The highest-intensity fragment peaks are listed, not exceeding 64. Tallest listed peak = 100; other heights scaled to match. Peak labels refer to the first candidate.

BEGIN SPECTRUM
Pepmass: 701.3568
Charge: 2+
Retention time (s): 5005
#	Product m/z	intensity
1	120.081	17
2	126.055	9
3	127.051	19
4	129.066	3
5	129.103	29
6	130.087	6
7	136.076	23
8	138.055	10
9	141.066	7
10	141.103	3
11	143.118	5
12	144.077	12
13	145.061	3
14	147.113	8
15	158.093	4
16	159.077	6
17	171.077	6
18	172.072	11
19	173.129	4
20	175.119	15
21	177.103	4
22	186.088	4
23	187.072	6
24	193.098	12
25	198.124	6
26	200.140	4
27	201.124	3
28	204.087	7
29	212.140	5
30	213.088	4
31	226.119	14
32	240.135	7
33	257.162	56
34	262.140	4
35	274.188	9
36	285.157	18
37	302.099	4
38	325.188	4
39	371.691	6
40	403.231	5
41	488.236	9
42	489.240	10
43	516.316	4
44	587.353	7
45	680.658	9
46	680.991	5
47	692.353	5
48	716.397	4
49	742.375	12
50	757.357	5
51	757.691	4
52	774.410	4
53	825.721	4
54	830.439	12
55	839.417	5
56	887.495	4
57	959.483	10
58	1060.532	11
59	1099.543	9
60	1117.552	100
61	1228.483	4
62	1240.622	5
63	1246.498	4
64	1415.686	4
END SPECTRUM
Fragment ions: 175.119 = y(1), 274.188 = y(2), 403.231 = y(3), 516.316 = y(4), 587.353 = y(5), 716.397 = y(6), 830.439 = y(7), 959.483 = y(8), 1060.532 = y(9), 1117.552 = y(10), 172.072 = b(1), 285.157 = b(2), 158.093 = y(1)-NH3, 1099.543 = y(10)-H2O, 144.077 = a(1), 257.162 = a(2), 692.353 = prec-H2O++, 141.066 = int(GT-H2O), 159.077 = int(GT)
Plausible peptides: {"(cam)-NIGTENEALEVR": "highly likely"}
PTMs: carbamidomethylation on the N-terminus | Explained intensity: 48% | Protein: LCP18 (692371, O96052) | Taxon: Bombyx mori | Precursor neutral mass: 1400.699 Da | Residues whose order the peaks leave open: none

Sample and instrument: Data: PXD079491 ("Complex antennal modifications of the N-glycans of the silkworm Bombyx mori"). The biological source of the sample is Bombyx mori. Sample conditions: extract: HILIC glycopeptide enrichment, trypsin in-solution digest. Protein digestion was performed with trypsin. Instrument: Q Exactive HF (fragmentation by HCD).